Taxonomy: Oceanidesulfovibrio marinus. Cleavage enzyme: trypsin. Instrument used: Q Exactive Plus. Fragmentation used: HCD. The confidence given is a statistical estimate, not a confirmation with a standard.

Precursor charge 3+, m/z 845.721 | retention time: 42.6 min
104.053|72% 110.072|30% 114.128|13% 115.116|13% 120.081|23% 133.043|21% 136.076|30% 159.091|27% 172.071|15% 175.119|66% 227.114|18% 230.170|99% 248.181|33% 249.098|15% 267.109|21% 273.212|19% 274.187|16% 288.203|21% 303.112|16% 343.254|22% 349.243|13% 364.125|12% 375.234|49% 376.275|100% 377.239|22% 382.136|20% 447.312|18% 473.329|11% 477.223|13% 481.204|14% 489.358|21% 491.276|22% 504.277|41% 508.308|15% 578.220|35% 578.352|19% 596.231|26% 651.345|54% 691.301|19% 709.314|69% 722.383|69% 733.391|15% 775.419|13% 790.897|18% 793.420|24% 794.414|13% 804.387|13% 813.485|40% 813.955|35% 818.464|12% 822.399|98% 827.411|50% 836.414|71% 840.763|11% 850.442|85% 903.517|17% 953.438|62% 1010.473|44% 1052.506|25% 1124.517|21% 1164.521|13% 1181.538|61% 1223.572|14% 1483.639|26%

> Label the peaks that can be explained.
175.12 y1 +R | 274.19 y2 +V | 375.23 y3 +T | 504.28 y4 +E | 651.35 y5 +F | 722.38 y6 +A | 793.42 y7 +A | 850.44 y8 +G | 1010.47 y9 +C[+57.0215] | 1124.52 y10 +N | 1181.54 y11 +G | 1483.64 y15 | 267.11 b2 +EH | 382.14 b3 +D | 481.20 b4 +V | 596.23 b5 +D | 709.31 b6 +I | 822.40 b7 +L | 953.44 b8 +M | 477.22 b8^2 | 1052.51 b9 +V | 1223.57 b12 +GGG | 1164.52 y11-NH3 | 249.10 b2-H2O | 364.13 b3-H2O | 578.22 b5-H2O | 691.30 b6-H2O | 804.39 b7-H2O | 172.07 int(GN) | 303.11 int(MGN) | 104.05 imm M | 110.07 imm H | 120.08 imm F | 133.04 imm C(cam)

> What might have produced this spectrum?
1. EHDVDILMVGGGMGNC[+57.0215]GAAFETVR (prob. 0.99)

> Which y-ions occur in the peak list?
y1, y2, y3, y4, y5, y6, y7, y8, y9, y10, y11 and y15.

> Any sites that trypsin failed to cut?
Zero.